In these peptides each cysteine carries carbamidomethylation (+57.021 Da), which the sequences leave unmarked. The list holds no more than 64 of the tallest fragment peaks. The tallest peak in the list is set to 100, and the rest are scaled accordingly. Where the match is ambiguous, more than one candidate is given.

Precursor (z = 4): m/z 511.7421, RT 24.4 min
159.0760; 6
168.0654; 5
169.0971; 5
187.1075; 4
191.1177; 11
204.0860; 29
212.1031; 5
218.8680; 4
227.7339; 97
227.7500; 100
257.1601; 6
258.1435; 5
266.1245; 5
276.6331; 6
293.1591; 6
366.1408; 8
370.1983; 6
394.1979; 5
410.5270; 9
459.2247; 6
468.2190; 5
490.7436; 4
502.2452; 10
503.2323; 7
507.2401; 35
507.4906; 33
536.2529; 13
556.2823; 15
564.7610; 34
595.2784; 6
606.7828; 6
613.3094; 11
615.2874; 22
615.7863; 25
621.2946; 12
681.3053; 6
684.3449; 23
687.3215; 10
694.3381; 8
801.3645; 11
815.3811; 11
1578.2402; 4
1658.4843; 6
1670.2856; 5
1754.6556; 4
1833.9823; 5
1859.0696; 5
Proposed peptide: AFTHGVAMTGGGGVNMGSHQK 90%
Modified residues: none
Chemical formula: C85H134N28O27S2
Theoretical neutral mass: 2042.9415 Da
Error: -1.1 ppm
Share of listed intensity explained: 41%
Backbone bonds with an ion: 8 of 20
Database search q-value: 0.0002
Neutral mass: 2042.939 Da
Peak identities:
m/z 556.2823: y5
m/z 687.3215: y6
m/z 801.3645: y7
m/z 536.2529: y11++
m/z 564.7610: y12++
m/z 615.2874: y13++
m/z 410.5270: y13+++
m/z 613.3094: b6
m/z 684.3449: b7
m/z 815.3811: b8
m/z 257.1601: y2-H2O
m/z 258.1435: y2-NH3
m/z 191.1177: a2
m/z 507.2401: precursor-H2O++++
m/z 507.4906: precursor-H2O++++ 13C
m/z 615.7863: y13++ 13C

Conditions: enzyme=trypsin. Fragmentation mode: HCD.